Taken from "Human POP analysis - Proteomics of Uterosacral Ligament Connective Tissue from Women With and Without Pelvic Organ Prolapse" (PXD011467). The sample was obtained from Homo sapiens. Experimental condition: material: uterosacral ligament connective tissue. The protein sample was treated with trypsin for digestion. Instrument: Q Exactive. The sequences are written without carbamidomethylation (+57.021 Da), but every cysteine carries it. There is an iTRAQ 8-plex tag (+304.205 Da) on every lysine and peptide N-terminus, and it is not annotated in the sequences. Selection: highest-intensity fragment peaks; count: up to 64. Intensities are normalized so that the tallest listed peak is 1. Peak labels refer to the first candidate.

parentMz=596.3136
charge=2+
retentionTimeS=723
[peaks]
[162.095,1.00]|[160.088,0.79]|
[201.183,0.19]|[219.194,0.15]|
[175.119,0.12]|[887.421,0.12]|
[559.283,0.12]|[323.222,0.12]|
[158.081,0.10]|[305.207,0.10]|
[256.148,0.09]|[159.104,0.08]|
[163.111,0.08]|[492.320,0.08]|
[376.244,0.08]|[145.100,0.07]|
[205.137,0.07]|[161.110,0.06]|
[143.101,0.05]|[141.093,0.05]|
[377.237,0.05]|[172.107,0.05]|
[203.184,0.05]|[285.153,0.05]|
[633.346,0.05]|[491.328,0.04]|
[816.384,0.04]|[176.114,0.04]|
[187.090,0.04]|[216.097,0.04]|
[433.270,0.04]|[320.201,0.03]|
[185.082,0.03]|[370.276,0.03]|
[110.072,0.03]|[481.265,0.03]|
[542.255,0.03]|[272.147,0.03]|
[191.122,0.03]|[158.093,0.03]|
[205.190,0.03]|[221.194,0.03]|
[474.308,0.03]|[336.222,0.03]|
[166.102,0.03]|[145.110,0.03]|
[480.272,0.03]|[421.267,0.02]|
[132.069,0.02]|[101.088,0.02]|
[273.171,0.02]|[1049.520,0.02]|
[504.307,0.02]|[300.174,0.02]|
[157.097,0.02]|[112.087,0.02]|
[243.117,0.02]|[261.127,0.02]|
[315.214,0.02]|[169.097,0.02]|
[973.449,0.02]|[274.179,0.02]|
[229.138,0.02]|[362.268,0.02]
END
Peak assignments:
ion	m/z
y(1) +R	175.119
y(5)	559.283
y(8) +GAE	816.384
b(1) +A	376.244
b(2) +G	433.270
b(3) +A	504.307
b(4) +E	633.346
y(1)-NH3	158.093
y(5)-NH3	542.255
imm. R-NH3	112.087
Shortlist:
  AGAEPASER, probable, 90%
Mods: only the fixed ones | Precursor mass error: -6.0 ppm | Cleavages seen: 5 of 8 | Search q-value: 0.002 | Neutral mass: 1190.613 Da | Stretches of unproven order: P5-E8